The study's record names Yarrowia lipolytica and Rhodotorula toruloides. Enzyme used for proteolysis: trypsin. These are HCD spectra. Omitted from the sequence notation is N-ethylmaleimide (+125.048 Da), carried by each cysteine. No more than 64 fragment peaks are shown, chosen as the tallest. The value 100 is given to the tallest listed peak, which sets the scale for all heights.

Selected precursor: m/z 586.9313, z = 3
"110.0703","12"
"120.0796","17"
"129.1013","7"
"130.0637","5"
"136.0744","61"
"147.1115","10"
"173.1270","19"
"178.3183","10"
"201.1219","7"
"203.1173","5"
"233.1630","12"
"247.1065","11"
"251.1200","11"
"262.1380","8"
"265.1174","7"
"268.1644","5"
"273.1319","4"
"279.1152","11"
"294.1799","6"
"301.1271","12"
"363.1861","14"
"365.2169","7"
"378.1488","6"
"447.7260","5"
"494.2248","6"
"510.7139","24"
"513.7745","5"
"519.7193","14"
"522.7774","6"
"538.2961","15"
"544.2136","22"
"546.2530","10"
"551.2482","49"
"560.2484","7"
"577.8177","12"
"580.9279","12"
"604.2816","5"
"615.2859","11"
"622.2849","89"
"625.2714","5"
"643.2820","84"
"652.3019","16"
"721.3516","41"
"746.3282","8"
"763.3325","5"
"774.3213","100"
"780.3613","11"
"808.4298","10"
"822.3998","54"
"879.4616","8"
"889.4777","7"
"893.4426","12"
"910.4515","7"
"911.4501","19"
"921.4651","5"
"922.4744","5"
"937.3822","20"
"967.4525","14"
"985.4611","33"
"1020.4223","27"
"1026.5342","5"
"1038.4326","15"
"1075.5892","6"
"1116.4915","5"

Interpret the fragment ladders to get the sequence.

The precursor m/z of 586.9313 at charge 3+ translates to a neutral mass of 1757.772 Da.

y ions read from the C-terminal end; the starting point is water plus a proton (19.018):
y1 147.1115: +128.0937 = K
y2 262.1380: +115.0265 = D
y3 363.1861: +101.0481 = T
y4 494.2248: +131.0387 = M
y5 551.2482: +57.0234 = G
y6 622.2849: +71.0367 = A
y7 721.3516: +99.0667 = V
y8 822.3998: +101.0482 = T
y9 985.4611: +163.0613 = Y
Whole peptide (MH+) minus the last y ion: 773.32 = a stretch that the mass alone does not identify

b series from the N-terminal end, starting value H+ (1.007):
b2 301.1271: +300.1198 = maybe H + Y, or N + W; order not shown
b? 544.2136: +243.0865 = maybe D + Q, or E + N, or G + W; order not shown
b? 643.2820: +99.0684 = V
b? 774.3213: +131.0393 = M
b? 937.3822: +163.0609 = Y
b? 1038.4326: +101.0504 = T

The steps fix [gap 300.1198][gap 243.0865]VMYTVAGMTDK, where a mass stands for residues that they leave open.

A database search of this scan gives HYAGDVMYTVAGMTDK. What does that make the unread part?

300.1198 = HY (calculated 300.122)
243.0865 = AGD (calculated 243.086)
Peptide mass: 1757.775 Da (calculated).

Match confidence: very strong
Fragment matches:
imm. H	110.0703
y1-H2O	129.1013
imm. Y	136.0744
y1	147.1115
int TV-CO	173.1270
int TV	201.1219
int YT-H2O	247.1065
y2	262.1380
int YT	265.1174
a2	273.1319
b2	301.1271
y3	363.1861
y4	494.2248
b9-H2O^2	510.7139
b9^2	519.7193
b5	544.2136
y5	551.2482
b10-H2O^2	560.2484
precursor-H2O^3	580.9279
a6	615.2859
y6	622.2849
b6-H2O	625.2714
b6	643.2820
y7	721.3516
a7	746.3282
b7	774.3213
y8	822.3998
b8	937.3822
y9-H2O	967.4525
y9	985.4611
b9-H2O	1020.4223
b9	1038.4326